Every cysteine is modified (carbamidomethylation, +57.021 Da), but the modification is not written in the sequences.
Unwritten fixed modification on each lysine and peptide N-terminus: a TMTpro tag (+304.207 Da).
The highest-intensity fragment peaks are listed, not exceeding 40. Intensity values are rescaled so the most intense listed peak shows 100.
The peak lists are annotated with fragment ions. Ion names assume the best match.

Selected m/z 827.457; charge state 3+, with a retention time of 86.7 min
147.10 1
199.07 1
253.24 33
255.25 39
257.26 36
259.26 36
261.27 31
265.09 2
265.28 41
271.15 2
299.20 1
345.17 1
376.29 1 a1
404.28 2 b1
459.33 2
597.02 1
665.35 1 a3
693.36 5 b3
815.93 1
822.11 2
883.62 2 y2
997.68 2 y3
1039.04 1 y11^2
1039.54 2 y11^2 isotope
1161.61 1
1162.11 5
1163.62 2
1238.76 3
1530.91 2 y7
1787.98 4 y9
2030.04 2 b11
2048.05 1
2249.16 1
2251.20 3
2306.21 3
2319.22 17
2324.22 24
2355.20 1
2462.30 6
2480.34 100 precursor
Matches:
1. VCEPCYEQLNKK: 0.90
Mods: only the fixed ones
Molecular formula: C90[13C]21H181N21[15N]6O31S2
Calculated monoisotopic mass: 2479.3385 Da
Bonds covered: 6 of 11
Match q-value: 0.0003
Observed mass: 2479.349 Da
Order not shown by the fragments: C2-E3, P4-C5, Y6-L9

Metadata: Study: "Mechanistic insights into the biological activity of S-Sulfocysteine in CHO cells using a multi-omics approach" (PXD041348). The sample derives from Cricetulus griseus. Experimental condition: run type: fraction series; strain: CHO-K1 GS; material: cells; extract: tryptic peptides, high pH reversed-phase fraction; fraction: fraction 3. The digest was prepared with trypsin. Which instrument? timsTOF Pro.